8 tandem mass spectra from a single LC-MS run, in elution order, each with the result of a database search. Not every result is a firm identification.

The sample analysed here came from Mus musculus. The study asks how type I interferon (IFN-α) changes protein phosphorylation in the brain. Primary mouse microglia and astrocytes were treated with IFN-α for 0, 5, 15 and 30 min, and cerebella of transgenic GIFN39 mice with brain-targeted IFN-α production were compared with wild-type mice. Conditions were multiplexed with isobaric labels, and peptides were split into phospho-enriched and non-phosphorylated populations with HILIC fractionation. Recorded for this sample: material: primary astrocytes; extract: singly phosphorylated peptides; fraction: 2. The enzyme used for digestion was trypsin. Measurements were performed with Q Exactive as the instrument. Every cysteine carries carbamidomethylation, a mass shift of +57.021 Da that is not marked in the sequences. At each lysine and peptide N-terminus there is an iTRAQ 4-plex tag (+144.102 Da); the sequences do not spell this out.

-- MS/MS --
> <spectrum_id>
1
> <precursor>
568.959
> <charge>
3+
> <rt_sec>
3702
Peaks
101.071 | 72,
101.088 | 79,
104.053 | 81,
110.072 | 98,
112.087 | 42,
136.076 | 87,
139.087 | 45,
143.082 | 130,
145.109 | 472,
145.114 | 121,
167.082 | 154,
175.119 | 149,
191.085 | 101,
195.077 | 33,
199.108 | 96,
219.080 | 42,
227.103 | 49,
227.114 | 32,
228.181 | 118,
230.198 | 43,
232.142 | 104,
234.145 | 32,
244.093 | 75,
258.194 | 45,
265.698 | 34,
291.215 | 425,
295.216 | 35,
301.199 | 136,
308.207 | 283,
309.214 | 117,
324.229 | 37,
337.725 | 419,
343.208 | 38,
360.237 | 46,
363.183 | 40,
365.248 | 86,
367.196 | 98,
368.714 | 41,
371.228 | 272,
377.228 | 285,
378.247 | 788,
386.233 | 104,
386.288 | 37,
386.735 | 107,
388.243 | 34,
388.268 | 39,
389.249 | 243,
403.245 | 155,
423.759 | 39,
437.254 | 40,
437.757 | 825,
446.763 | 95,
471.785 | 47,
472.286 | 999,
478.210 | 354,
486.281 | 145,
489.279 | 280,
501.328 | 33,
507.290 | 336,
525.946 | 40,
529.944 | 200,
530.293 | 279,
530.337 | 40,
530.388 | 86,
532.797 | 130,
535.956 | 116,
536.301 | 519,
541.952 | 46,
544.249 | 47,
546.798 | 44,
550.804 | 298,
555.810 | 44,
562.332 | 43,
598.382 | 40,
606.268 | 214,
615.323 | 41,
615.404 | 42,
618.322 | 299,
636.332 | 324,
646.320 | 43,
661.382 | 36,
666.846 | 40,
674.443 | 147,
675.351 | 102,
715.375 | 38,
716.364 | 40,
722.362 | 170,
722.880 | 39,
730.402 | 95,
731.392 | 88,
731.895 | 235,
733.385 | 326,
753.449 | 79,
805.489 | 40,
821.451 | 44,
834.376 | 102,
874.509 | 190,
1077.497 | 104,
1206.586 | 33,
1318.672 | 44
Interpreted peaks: 291.22 [y1 +K], 378.25 [y2 +S], 258.19 [b1 +L], 530.39 [b2 +K], 265.70 [b2^2], 309.21 [b3^2 +S], 674.44 [b4 +G], 337.73 [b4^2], 805.49 [b5 +M], 403.25 [b5^2], 360.24 [y2-H2O], 489.28 [y3-NH3], 618.32 [y4-NH3], 715.38 [y5-NH3], 874.51 [b6-H3PO4], 437.76 [b6-H3PO4^2], 486.28 [b7-H3PO4^2], 550.80 [b8-H3PO4^2], 230.20 [a1], 101.07 [immonium Q], 104.05 [immonium M], 145.11 [whole tag]
Candidate sequences:
- LKSGMS(+79.97)PEQSK picked at isotope +1	40%
- LKSGMSPEQ(+0.98)S(+79.97)K	20%

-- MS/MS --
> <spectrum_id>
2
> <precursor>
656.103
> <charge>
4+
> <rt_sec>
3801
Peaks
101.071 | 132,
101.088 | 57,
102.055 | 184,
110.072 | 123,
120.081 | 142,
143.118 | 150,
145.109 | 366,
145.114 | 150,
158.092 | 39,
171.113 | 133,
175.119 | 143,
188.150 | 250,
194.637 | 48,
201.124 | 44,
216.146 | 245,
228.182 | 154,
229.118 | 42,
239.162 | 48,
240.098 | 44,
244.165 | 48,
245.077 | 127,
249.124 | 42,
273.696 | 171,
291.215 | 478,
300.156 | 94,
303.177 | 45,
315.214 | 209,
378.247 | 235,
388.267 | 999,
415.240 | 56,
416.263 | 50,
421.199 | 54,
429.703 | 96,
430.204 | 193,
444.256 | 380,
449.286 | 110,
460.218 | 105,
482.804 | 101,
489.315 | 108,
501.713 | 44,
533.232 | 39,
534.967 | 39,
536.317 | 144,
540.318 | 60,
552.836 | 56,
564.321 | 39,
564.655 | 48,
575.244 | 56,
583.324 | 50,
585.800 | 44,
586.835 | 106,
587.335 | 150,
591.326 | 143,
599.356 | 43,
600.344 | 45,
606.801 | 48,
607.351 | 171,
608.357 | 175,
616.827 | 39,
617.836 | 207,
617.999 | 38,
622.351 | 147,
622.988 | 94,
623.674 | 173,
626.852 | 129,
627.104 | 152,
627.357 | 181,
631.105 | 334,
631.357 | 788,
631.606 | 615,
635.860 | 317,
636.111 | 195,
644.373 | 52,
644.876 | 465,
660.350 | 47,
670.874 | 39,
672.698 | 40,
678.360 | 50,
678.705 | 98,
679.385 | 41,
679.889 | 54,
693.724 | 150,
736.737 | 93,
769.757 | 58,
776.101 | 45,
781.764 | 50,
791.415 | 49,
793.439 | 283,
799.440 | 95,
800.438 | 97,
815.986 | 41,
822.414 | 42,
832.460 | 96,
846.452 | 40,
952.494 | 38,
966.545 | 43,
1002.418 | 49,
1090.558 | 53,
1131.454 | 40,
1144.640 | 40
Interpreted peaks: 291.22 [y1 +K], 388.27 [y2 +P], 194.64 [y2^2], 489.32 [y3 +T], 832.46 [y7], 552.84 [y8^2 +K], 644.88 [y10^2 +PS], 216.15 [b1 +A], 315.21 [b2 +V], 444.26 [b3 +E], 591.33 [b4 +F], 678.36 [b5 +S], 822.41 [b7 +SG], 583.32 [b9^2 +AK], 599.36 [y4-H2O], 600.34 [y4-NH3], 587.34 [y9-H2O^2], 635.86 [y10-H2O^2], 679.39 [y11-H3PO4^2], 966.55 [y16-H3PO4^2], 660.35 [b5-H2O], 617.84 [b10-H3PO4^2], 188.15 [a1], 416.26 [a3], 631.36 [prec-H3PO4^4], 201.12 [VE-CO internal], 229.12 [VE internal], 101.07 [immonium Q], 102.06 [immonium E], 120.08 [immonium F], 145.11 [whole tag], 631.61 [prec-H3PO4^4 iso1], 679.89 [y11-H3PO4^2 iso1]
Candidate sequences:
- AVEFSSGAKS(+79.97)PSKSGAQTPK picked at isotope +1	98%
Elemental formula: C100[13C]12H187N28[15N]4O37P
Calculated mass: 2619.3757 Da
Intensity explained: 52%
Species: Mus musculus

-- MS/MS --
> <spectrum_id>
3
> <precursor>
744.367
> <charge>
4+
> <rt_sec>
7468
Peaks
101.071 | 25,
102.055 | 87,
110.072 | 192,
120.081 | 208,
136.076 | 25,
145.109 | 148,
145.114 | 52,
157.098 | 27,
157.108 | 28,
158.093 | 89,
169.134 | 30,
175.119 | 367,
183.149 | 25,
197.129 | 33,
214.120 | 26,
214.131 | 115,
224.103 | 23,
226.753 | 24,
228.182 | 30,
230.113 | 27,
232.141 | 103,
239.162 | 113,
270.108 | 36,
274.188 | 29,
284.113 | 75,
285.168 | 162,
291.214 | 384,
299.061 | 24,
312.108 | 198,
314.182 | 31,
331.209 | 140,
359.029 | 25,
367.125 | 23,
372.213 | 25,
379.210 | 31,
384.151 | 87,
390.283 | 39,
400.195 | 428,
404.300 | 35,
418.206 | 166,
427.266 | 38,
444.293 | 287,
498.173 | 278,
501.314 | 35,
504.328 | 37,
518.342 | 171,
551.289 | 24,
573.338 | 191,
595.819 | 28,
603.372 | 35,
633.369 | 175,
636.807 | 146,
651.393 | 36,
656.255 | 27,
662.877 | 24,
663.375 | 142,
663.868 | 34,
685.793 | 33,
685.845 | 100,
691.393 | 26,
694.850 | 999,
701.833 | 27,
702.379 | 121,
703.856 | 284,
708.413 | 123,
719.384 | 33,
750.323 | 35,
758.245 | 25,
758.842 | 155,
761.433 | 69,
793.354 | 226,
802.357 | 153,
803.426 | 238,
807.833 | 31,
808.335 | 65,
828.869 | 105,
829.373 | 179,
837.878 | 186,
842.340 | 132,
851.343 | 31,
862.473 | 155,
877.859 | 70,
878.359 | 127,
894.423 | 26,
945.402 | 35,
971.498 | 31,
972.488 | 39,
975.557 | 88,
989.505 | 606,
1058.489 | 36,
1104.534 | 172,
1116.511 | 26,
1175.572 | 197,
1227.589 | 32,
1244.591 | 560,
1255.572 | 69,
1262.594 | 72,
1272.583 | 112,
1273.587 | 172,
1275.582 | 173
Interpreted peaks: 291.21 [y1 +K], 404.30 [y2 +L], 518.34 [y3 +N], 633.37 [y4 +D], 761.43 [y5 +Q], 862.47 [y6 +T], 975.56 [y7 +L], 232.14 [b1 +S], 379.21 [b2 +F], 719.38 [b5 +PSR], 1255.57 [b10], 685.79 [b11^2 +D], 750.32 [b12^2 +E], 807.83 [b13^2 +D], 851.34 [b14^2 +S], 274.19 [y1-NH3], 501.31 [y3-NH3], 372.21 [y5-H2O^2], 702.38 [b5-NH3], 972.49 [b8-H3PO4], 636.81 [b11-H3PO4^2], 758.84 [b13-H3PO4^2], 802.36 [b14-H3PO4^2], 842.34 [b14-H2O^2], 837.88 [b15-H3PO4^2], 877.86 [b15-H2O^2], 878.36 [b15-NH3^2], 894.42 [b16-H3PO4^2], 101.07 [immonium Q], 102.06 [immonium E], 120.08 [immonium F], 145.11 [whole tag], 808.34 [b13^2 iso1]
Candidate sequences:
- SFPSRS(+79.97)PSQGDEDSALILTQDNLK picked at isotope +1	75%
- SFPSRSPS(+79.97)QGDEDSALILTQDNLK picked at isotope +1	15%
- SFPS(+79.97)RSPSQGDEDSALILTQDNLK picked at isotope +1	5%
Species: Mus musculus

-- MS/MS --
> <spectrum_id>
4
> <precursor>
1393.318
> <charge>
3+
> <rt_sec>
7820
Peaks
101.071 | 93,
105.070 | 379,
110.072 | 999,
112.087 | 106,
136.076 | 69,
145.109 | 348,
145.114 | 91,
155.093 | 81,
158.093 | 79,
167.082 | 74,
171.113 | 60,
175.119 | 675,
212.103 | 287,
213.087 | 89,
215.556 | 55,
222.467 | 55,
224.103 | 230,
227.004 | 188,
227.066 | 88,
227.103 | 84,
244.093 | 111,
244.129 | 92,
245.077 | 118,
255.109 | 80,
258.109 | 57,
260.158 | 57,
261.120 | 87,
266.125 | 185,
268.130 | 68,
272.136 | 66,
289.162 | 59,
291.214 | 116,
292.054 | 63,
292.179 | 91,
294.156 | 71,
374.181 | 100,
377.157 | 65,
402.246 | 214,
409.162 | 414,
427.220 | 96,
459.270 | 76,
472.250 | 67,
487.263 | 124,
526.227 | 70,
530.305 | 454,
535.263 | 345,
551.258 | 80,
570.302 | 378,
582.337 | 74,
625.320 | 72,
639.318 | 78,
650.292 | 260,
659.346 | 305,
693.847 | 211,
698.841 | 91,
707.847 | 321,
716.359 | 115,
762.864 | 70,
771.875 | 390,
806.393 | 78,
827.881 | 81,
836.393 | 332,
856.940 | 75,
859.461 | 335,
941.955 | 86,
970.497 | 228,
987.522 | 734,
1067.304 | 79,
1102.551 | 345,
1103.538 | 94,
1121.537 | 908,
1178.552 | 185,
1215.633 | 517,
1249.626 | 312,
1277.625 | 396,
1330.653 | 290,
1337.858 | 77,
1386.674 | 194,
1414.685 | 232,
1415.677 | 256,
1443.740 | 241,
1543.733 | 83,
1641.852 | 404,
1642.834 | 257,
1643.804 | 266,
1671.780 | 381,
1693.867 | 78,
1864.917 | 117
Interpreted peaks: 175.12 [y1 +R], 289.16 [y2 +N], 402.25 [y3 +L], 530.31 [y4 +Q], 659.35 [y5 +E], 859.46 [y7 +SI], 987.52 [y8 +Q], 1102.55 [y9 +D], 1215.63 [y10 +I], 1330.65 [y11 +D], 1443.74 [y12 +L], 1641.85 [y14 +PT], 292.18 [b1 +F], 535.26 [b3 +QD], 650.29 [b4 +D], 806.39 [b5 +R], 158.09 [y1-NH3], 272.14 [y2-NH3], 970.50 [y8-NH3], 698.84 [b11-H3PO4^2], 762.86 [b12-H3PO4^2], 212.10 [PN internal], 227.10 [EP internal], 244.09 [QD internal], 258.11 [QE internal], 266.13 [HQ internal], 294.16 [GVH internal], 427.22 [PTLD internal], 101.07 [immonium Q], 110.07 [immonium H], 112.09 [immonium R-NH3], 145.11 [whole tag]
Candidate sequences:
- FQDDRVT(+79.97)N(+0.98)GVHQEPNTGSSPGSPTLDIDQSIEQLNR picked at isotope +1	50%
- FQDDRVTNGVHQEPNTGSSPGS(+79.97)PTLDIDQSIEQLNR picked at isotope +2	30%

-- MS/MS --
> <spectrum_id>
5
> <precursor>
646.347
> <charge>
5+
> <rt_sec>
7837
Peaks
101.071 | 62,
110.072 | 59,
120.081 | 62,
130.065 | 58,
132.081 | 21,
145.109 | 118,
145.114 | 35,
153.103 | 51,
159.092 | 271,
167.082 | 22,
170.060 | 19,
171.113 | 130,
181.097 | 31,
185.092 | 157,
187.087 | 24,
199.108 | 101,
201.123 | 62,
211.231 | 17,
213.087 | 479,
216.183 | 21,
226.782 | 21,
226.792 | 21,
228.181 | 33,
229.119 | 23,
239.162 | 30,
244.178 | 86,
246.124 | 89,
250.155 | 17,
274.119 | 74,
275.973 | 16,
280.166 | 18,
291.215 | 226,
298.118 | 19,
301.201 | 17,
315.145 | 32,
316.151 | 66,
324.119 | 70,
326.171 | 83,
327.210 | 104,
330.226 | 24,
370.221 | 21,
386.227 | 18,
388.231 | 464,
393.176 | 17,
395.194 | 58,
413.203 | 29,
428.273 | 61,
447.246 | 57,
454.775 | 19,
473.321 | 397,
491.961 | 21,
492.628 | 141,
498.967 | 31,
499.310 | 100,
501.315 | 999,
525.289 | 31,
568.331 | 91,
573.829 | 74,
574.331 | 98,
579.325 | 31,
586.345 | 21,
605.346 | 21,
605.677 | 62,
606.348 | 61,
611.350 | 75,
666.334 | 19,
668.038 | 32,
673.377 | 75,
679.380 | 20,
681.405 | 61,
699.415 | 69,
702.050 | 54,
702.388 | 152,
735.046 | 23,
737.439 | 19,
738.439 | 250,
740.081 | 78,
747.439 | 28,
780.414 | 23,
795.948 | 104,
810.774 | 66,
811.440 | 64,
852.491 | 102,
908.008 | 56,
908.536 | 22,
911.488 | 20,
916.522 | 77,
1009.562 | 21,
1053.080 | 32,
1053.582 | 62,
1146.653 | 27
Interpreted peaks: 291.22 [y1 +K], 428.27 [y2 +H], 499.31 [y3 +A], 525.29 [y11^3], 735.05 [y16^3], 244.18 [b1 +V], 388.23 [b3 +SG], 501.32 [b4 +L], 699.42 [b6 +PT], 911.49 [b8 +PD], 568.33 [y4-H3PO4], 780.41 [y6-H3PO4], 1146.65 [y9-H3PO4], 573.83 [y9-H3PO4^2], 738.44 [y11-H3PO4^2], 795.95 [y12-H3PO4^2], 852.49 [y13-H3PO4^2], 916.52 [y14-H3PO4^2], 1009.56 [y15-H3PO4^2], 1053.08 [y16-H3PO4^2], 370.22 [b3-H2O], 681.41 [b6-H2O], 216.18 [a1], 473.32 [a4], 171.11 [GL internal], 181.10 [PT-H2O internal], 185.09 [PD-CO internal], 199.11 [PT internal], 201.12 [LS internal], 213.09 [PD internal], 229.12 [DL internal], 246.12 [SW-CO internal], 274.12 [SW internal], 315.15 [WQ internal], 316.15 [DLS internal], 326.17 [PDL internal], 330.23 [GK internal], 413.20 [PDLS internal], 579.33 [PIRPD internal], 101.07 [immonium Q], 110.07 [immonium H], 159.09 [immonium W], 145.11 [whole tag], 574.33 [y9-H3PO4^2 iso1], 1053.58 [y16-H3PO4^2 iso1]
Candidate sequences:
- VSGLPTPDLSWQLDGKPIRPDS(+79.97)AHK picked at isotope +1	99%
Elemental formula: C133[13C]9H229N37[15N]3O43P
Calculated mass: 3225.6913 Da
Intensity explained: 74%

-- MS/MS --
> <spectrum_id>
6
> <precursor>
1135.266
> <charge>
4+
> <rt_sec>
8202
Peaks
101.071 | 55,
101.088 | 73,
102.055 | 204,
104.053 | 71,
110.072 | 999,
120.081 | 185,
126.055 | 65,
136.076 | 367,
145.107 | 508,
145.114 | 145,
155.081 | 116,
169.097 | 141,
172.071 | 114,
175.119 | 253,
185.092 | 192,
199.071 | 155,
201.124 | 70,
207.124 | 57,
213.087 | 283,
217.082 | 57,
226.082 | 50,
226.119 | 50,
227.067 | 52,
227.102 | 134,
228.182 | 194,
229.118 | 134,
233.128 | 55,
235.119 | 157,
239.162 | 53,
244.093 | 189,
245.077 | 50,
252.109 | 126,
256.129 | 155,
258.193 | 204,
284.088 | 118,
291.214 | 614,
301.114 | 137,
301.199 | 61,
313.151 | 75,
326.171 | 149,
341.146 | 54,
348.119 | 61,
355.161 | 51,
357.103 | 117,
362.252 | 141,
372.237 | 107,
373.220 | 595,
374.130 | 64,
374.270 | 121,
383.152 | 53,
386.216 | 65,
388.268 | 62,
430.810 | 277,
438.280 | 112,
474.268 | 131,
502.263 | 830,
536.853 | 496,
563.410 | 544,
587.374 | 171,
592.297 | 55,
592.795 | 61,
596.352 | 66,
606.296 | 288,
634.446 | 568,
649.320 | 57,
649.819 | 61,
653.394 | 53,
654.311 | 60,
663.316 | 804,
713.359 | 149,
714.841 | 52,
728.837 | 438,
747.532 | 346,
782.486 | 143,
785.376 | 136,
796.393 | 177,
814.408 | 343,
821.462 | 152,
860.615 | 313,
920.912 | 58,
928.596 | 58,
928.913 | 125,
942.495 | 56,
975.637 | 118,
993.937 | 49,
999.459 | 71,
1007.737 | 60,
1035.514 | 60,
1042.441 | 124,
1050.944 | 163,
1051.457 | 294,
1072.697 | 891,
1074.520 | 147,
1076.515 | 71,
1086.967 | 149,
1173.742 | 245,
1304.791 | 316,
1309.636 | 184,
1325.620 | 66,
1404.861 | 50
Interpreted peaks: 291.21 [y1 +K], 563.41 [y2 +K], 634.45 [y3 +A], 747.53 [y4 +L], 374.27 [y4^2], 860.62 [y5 +I], 430.81 [y5^2], 975.64 [y6 +D], 1072.70 [y7 +P], 536.85 [y7^2], 1173.74 [y8 +T], 587.37 [y8^2], 1304.79 [y9 +M], 258.19 [b1 +I], 373.22 [b2 +D], 502.26 [b3 +E], 713.36 [b5 +PN], 814.41 [b6 +T], 1074.52 [b8 +PY], 606.30 [b9^2 +H], 1325.62 [b10 +N], 663.32 [b10^2], 728.84 [b11^2 +M], 785.38 [b12^2 +I], 928.91 [b15^2 +GDD], 1050.94 [b17^2 +ED], 796.39 [b6-H2O], 654.31 [b10-H2O^2], 1042.44 [b17-NH3^2], 474.27 [a3], 172.07 [GN internal], 185.09 [PD-CO internal], 199.07 [SE-H2O internal], 201.12 [EV-CO internal], 213.09 [PD internal], 217.08 [SE internal], 226.08 [NE-H2O internal], 227.07 [DE-H2O internal], 227.10 [EP internal], 229.12 [EV internal], 244.09 [NE internal], 245.08 [DE internal], 252.11 [HN internal], 301.11 [EGN internal], 313.15 [PNT internal], 326.17 [PDI internal], 341.15 [EPN internal], 383.15 [HNM internal], 782.49 [PDILAK internal], 102.06 [immonium E], 104.05 [immonium M], 110.07 [immonium H], 136.08 [immonium Y], 145.11 [whole tag]
Candidate sequences:
- IDEPNTPYHNMIGDDEDAYS(+79.97)DSEGNEVMTPDILAKK picked at isotope +2	40%
- IDEPNTPYHNMIGDDEDAYSDS(+79.97)EGNEVMTPDILAKK picked at isotope +2	35%
- IDEPNTPYHNMIGDDEDAY(+79.97)SDSEGNEVMTPDILAKK picked at isotope +2	15%
- IDEPNTPYHNMIGDDEDAY(+79.97)SDSEGN(+0.98)EVMTPDILAKK picked at isotope +1	5%

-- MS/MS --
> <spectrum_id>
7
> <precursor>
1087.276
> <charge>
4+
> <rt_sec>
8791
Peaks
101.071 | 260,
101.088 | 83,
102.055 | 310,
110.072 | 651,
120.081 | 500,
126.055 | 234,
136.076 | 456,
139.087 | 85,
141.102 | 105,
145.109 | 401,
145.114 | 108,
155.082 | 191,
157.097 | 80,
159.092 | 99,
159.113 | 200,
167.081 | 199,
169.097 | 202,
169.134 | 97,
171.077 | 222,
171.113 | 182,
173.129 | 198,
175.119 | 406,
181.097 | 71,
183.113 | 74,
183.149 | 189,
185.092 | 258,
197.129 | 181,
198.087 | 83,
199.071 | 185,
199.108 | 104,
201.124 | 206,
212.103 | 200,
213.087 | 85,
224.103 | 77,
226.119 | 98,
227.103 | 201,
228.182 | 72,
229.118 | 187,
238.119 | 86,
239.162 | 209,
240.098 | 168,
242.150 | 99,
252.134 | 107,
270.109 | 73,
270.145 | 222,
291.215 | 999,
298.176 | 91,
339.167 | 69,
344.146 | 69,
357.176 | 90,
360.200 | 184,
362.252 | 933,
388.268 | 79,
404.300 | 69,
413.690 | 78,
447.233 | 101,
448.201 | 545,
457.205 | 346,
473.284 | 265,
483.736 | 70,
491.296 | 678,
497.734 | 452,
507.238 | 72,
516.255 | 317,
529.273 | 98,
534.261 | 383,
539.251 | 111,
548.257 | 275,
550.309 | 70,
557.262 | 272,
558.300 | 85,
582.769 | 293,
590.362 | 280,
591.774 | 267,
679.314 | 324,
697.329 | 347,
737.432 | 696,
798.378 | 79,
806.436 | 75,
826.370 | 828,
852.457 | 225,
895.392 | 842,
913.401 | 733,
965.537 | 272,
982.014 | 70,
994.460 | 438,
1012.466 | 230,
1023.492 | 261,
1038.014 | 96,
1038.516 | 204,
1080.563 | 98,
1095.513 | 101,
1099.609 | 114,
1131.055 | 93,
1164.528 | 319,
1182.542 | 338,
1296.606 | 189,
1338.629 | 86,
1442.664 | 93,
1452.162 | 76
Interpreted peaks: 291.22 [y1 +K], 362.25 [y2 +A], 491.30 [y3 +E], 590.36 [y4 +V], 737.43 [y5 +F], 852.46 [y6 +D], 965.54 [y7 +L], 1080.56 [y8 +D], 1038.52 [y16^2], 1131.06 [y18^2 +QG], 360.20 [b2 +SQ], 447.23 [b3 +S], 534.26 [b4 +S], 697.33 [b5 +Y], 826.37 [b6 +E], 913.40 [b7 +S], 1012.47 [b8 +V], 473.28 [y3-H2O], 516.26 [b4-H2O], 679.31 [b5-H2O], 895.39 [b7-H2O], 994.46 [b8-H2O], 1095.51 [b9-H2O], 1182.54 [b10-H2O], 1296.61 [b11-NH3], 798.38 [a6], 173.13 [VT-CO internal], 183.11 [VT-H2O internal], 199.11 [PE-CO internal], 201.12 [VT internal], 226.12 [QP internal], 227.10 [PE internal], 229.12 [LD internal], 242.15 [IQ internal], 344.15 [DLD internal], 357.18 [IQN(+0.98) internal], 101.07 [immonium Q], 102.06 [immonium E], 120.08 [immonium F], 136.08 [immonium Y], 145.11 [whole tag]
Candidate sequences:
- SQSSYESVTSIIQN(+0.98)GQNDQGDRQPEEQLDLDFVEAK picked at isotope +2	35%
- SQSSYESVTSIIQNGQN(+0.98)DQGDRQPEEQLDLDFVEAK picked at isotope +2	20%
- SQSSYESVTSIIQNGQNDQGDRQPEEQLDLDFVEAK picked at isotope +3	20%
- SQSSYESVTSIIQNGQ(+0.98)NDQGDRQPEEQLDLDFVEAK picked at isotope +2	5%

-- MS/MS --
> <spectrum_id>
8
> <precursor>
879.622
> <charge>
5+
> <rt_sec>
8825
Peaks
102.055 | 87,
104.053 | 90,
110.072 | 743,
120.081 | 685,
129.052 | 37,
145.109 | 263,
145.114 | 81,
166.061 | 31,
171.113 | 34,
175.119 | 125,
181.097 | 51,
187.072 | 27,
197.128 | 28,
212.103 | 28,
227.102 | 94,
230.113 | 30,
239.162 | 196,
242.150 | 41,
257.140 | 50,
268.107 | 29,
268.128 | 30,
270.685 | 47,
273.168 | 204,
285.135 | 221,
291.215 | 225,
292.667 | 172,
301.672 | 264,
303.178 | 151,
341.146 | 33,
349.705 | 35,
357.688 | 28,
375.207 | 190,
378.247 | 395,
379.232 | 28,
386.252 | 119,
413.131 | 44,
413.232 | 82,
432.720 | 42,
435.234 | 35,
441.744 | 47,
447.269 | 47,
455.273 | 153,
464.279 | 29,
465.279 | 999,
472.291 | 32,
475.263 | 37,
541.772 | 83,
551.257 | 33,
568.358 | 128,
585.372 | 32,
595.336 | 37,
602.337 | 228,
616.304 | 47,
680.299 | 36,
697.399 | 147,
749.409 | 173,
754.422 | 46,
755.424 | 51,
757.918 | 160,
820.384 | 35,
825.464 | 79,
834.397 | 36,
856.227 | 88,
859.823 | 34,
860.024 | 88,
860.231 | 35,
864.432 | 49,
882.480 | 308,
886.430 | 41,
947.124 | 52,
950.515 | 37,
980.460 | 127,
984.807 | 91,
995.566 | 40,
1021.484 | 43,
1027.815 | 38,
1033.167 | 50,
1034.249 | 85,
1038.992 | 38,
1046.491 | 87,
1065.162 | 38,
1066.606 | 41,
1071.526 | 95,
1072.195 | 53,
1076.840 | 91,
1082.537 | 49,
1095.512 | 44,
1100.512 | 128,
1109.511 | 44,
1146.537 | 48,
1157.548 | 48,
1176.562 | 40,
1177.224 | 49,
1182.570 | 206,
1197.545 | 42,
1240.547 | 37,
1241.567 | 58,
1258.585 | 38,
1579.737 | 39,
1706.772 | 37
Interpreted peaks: 291.22 [y1 +K], 378.25 [y2 +S], 465.28 [y3 +S], 602.34 [y4 +H], 301.67 [y4^2], 749.41 [y5 +F], 375.21 [y5^2], 864.43 [y6 +D], 432.72 [y6^2], 1082.54 [y8 +FA], 541.77 [y8^2], 947.12 [y21^3], 1033.17 [y23^3 +EE], 1076.84 [y24^3 +M], 1100.51 [y25^3 +A], 273.17 [b1 +Q], 386.25 [b2 +L], 980.46 [b8], 447.27 [y3-H2O], 292.67 [y4-H2O^2], 455.27 [b3-H3PO4], 568.36 [b4-H3PO4], 697.40 [b5-H3PO4], 754.42 [b6-H3PO4], 825.46 [b7-H3PO4], 882.48 [b8-H3PO4], 995.57 [b9-H3PO4], 1066.61 [b10-H3PO4], 171.11 [GL internal], 187.07 [EG internal], 242.15 [AGL internal], 257.14 [FH-CO internal], 285.14 [FH internal], 102.06 [immonium E], 104.05 [immonium M], 110.07 [immonium H], 120.08 [immonium F], 145.11 [whole tag], 755.42 [b6-H3PO4 iso1]
Candidate sequences:
- QLS(+79.97)LEGAGLAMEEFKENTSSTKSEDDFADFHSSK picked at isotope +2	80%
- QLS(+79.97)LEGAGLAMEEFKEN(+0.98)TSSTKSEDDFADFHSSK picked at isotope +1	15%
Species: Mus musculus